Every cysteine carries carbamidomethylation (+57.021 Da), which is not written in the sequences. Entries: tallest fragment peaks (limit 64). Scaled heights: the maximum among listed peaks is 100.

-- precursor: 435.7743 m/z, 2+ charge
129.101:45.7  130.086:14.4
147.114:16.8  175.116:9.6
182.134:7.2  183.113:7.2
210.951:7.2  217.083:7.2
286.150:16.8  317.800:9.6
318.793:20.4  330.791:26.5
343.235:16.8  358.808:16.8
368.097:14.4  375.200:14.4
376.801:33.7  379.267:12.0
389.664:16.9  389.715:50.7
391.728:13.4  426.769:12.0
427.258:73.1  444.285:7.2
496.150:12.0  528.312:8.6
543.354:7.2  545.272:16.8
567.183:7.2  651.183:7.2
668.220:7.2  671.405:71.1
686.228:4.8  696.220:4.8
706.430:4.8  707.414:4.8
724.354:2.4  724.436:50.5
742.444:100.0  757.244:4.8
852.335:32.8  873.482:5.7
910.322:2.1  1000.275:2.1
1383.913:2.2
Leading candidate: KAGAVTPVK
P(correct): 0.99
Other candidates: n/a
Chemical formula: C39H71N11O11 | Error: +0.7 ppm | Share of listed intensity explained: 53% | Backbone bonds with an ion: 6 of 8 | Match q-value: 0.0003 | Protein: Cysteine protease (CEY00_Acc18935, A0A2R6QC08) | Residues: 132-140 | Organism: Actinidia chinensis | Order taken from the database: G3-A4, P7-V8
Peak annotations: 742.444: y8, 427.258: precursor-NH3++, 671.405: y7, 724.436: b8, 129.101: y1-H2O, 147.114: y1, 343.235: y3, 130.086: y1-NH3, 426.769: precursor-H2O++, 528.312: b6, 183.113: b2-NH3, 444.285: y4, 543.354: y5, 706.430: b8-H2O, 707.414: b8-NH3

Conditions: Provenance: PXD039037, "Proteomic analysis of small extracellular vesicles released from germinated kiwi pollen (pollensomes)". The sample originates from Actinidia chinensis. EVs pelleted by ultracentrifugation (100000 g) from germination medium, lysed in RIPA, S-trap trypsin digestion, RP-HPLC (C18 microflow) on TripleTOF 6600+, data-dependent acquisition (Top 30). Sample conditions: material: extracellular vesicles from pollen; treatment: germinated pollen; medium: germination medium (10% sucrose, boric acid, calcium nitrate). The digesting enzyme was trypsin. Instrument = TripleTOF 6600.